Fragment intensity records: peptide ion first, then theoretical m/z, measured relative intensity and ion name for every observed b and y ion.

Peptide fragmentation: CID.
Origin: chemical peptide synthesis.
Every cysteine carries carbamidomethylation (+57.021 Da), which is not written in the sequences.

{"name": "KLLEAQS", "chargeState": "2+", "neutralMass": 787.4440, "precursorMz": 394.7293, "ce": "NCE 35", "masses": [234.11, 242.19, 305.15, 342.21, 355.27, 434.19, 484.31, 547.27, 555.35, 683.41], "heights": [81, 81, 162, 432, 297, 189, 324, 81, 162, 1000], "ann": ["y2", "b2", "y3", "b6++", "b3", "y4", "b4", "y5", "b5", "b6"]}

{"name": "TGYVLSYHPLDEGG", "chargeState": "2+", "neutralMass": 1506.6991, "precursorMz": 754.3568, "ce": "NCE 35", "masses": [322.14, 377.13, 421.21, 490.21, 509.75, 534.29, 566.30, 587.27, 593.79, 621.32, 623.81, 675.32, 688.33, 703.83, 716.84, 724.33, 784.39, 887.39, 921.45, 974.42, 1087.51, 1131.58, 1186.57, 1246.61], "heights": [205, 41, 205, 55, 96, 260, 274, 233, 41, 68, 55, 110, 370, 41, 288, 274, 41, 247, 192, 1000, 562, 82, 151, 123], "ann": ["b3", "y4", "b4", "y5", "b9++", "b5", "b10++", "y6", "y11++", "b6", "b11++", "y12++", "b12++", "y13++", "b13++", "y7", "b7", "y8", "b8", "y9", "y10", "b10", "y11", "b11"]}

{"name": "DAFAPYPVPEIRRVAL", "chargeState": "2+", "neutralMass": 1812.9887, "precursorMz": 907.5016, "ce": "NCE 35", "masses": [334.14, 458.31, 575.36, 705.42, 727.49, 740.94, 756.90, 806.44, 814.47, 841.95, 849.99, 953.59, 1149.71, 1409.83], "heights": [20, 10, 20, 80, 60, 50, 30, 20, 30, 40, 1000, 20, 20, 10], "ann": ["b3", "y4", "y10++", "y12++", "y6", "y13++", "b13++", "b14++", "y14++", "b15++", "y15++", "y8", "y10", "y12"]}

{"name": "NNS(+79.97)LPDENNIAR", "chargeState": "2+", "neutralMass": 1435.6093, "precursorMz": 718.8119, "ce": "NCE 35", "masses": [229.09, 246.16, 359.24, 396.09, 464.73, 473.28, 509.18, 521.27, 587.33, 604.77, 606.23, 661.79, 831.40, 928.45, 1041.53, 1191.47, 1208.53], "heights": [50, 50, 20, 30, 60, 40, 30, 30, 80, 10, 30, 160, 30, 1000, 80, 10, 30], "ann": ["b2", "y2", "y3", "b3", "y8++", "y4", "b4", "y9++", "y5", "y10++", "b5", "y11++", "y7", "y8", "y9", "b10", "y10"]}

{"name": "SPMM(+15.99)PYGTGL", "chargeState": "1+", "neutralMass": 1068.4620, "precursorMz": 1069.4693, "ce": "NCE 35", "masses": [347.19, 463.17, 510.26, 607.31, 723.28, 754.34, 780.31, 881.35, 885.38, 938.37, 982.44], "heights": [10, 110, 20, 1000, 190, 160, 80, 150, 90, 140, 30], "ann": ["y4", "b4", "y5", "y6", "b6", "y7", "b7", "b8", "y8", "b9", "y9"]}

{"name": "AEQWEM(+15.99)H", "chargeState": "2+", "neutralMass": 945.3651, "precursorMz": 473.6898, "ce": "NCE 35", "masses": [156.08, 201.09, 303.11, 329.15, 373.65, 432.15, 438.17, 515.22, 618.23, 644.27, 746.29, 791.30], "heights": [30, 380, 100, 260, 1000, 220, 110, 130, 740, 50, 580, 30], "ann": ["y1", "b2", "y2", "b3", "y5++", "y3", "y6++", "b4", "y4", "b5", "y5", "b6"]}

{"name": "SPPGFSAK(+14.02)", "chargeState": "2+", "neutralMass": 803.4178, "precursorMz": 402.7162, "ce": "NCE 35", "masses": [185.09, 282.14, 310.67, 359.20, 466.27, 523.29, 620.34], "heights": [260, 30, 340, 150, 10, 60, 1000], "ann": ["b2", "b3", "y6++", "y7++", "y4", "y5", "y6"]}

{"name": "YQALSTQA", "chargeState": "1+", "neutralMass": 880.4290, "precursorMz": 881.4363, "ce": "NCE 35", "masses": [292.13, 363.17, 406.19, 476.25, 519.28, 563.28, 590.31, 664.33, 718.37, 792.39], "heights": [40, 150, 30, 290, 100, 160, 240, 320, 30, 1000], "ann": ["b2", "b3", "y4", "b4", "y5", "b5", "y6", "b6", "y7", "b7"]}

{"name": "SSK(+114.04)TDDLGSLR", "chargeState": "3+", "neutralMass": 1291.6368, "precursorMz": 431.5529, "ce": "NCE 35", "masses": [175.12, 188.12, 216.63, 259.63, 273.17, 288.20, 317.15, 330.69, 375.24, 388.20, 417.21, 432.26, 459.71, 503.23, 518.26, 545.34, 559.79, 603.31, 633.28, 660.37, 748.31, 775.39, 861.39], "heights": [270, 20, 60, 20, 210, 120, 50, 80, 530, 130, 1000, 60, 180, 80, 40, 410, 450, 90, 120, 60, 270, 20, 10], "ann": ["y1", "y3++", "y4++", "b4++", "y5++", "y2", "b5++", "y6++", "y3", "y7++", "b3", "y4", "b8++", "b9++", "b4", "y5", "y9++", "y10++", "b5", "y6", "b6", "y7", "b7"]}

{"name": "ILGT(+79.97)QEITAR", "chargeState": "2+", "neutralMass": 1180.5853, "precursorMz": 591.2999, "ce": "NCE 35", "masses": [175.12, 227.18, 246.16, 284.20, 347.20, 359.20, 449.71, 460.29, 465.21, 478.22, 534.76, 717.39, 722.31, 835.40, 898.40, 936.44, 955.42, 1007.48, 1068.51], "heights": [60, 130, 60, 40, 640, 20, 30, 1000, 30, 80, 370, 250, 60, 60, 30, 30, 520, 50, 10], "ann": ["y1", "b2", "y2", "b3", "y3", "y6++", "y7++", "y4", "b4", "y8++", "y9++", "y6", "b6", "b7", "y7", "b8", "y8", "b9", "y9"]}

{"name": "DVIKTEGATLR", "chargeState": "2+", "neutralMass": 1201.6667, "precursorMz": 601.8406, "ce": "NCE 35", "masses": [175.12, 215.10, 288.20, 323.68, 328.19, 343.69, 389.25, 438.25, 456.28, 460.29, 494.79, 517.31, 544.33, 557.33, 646.35, 686.37, 747.40, 814.43, 875.49, 988.58, 1028.56], "heights": [20, 100, 20, 20, 70, 10, 40, 400, 30, 40, 420, 280, 200, 110, 280, 60, 1000, 20, 300, 60, 20], "ann": ["y1", "b2", "y2", "y6++", "b3", "b6++", "y3", "y8++", "b4", "y4", "y9++", "y5", "y10++", "b5", "y6", "b6", "y7", "b8", "y8", "y9", "b10"]}

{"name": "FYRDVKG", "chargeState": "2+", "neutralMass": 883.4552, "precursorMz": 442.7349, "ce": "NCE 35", "masses": [204.13, 303.20, 311.14, 369.20, 405.22, 574.33, 582.27, 681.34, 737.39], "heights": [50, 710, 20, 80, 380, 30, 1000, 320, 20], "ann": ["y2", "y3", "b2", "y6++", "b6++", "y5", "b4", "b5", "y6"]}

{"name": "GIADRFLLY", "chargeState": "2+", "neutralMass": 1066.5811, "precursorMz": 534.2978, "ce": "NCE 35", "masses": [171.11, 182.08, 242.15, 295.17, 357.18, 387.22, 408.25, 443.76, 449.25, 505.79, 513.28, 555.32, 660.35, 711.42, 773.43, 826.45, 886.51, 897.48], "heights": [20, 370, 20, 380, 30, 140, 60, 720, 50, 30, 60, 30, 90, 50, 920, 40, 1000, 70], "ann": ["b2", "y1", "b3", "y2", "b4", "b7++", "y3", "b8++", "y7++", "y8++", "b5", "y4", "b6", "y5", "b7", "y6", "b8", "y7"]}